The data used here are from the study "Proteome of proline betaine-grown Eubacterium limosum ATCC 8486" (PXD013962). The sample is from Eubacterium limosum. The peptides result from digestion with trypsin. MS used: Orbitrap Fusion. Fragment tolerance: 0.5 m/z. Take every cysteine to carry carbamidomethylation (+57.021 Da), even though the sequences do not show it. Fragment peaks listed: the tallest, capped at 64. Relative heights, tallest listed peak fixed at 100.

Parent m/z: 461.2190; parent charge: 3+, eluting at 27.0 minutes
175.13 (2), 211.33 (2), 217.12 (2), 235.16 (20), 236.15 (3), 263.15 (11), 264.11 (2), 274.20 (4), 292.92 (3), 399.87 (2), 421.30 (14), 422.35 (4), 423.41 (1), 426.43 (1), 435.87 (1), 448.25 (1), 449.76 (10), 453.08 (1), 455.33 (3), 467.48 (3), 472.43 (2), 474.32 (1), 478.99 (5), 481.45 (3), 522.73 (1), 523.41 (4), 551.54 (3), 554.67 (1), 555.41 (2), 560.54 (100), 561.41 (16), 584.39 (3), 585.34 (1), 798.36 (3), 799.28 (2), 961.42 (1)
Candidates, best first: {"DFYKDEYFVR": "high, 99%"}
Mass error: +0.1 ppm
Intensity explained: 78%
Taxon: Eubacterium limosum
Precursor neutral mass: 1380.635 Da
Order not shown by the fragments: D1-F2, K4-E6
Assigned peaks: 175.13 -> y1, 211.33 -> y3 2+, 235.16 -> a2, 263.15 -> b2, 274.20 -> y2, 292.92 -> y4 2+, 399.87 -> b6 2+, 421.30 -> y3, 422.35 -> y3 isotope, 455.33 -> precursor-H2O 3+, 478.99 -> y7 2+, 481.45 -> b7 2+, 551.54 -> y8-H2O 2+, 560.54 -> y8 2+, 584.39 -> y4, 585.34 -> y4 isotope, 798.36 -> b6, 799.28 -> b6 isotope, 961.42 -> b7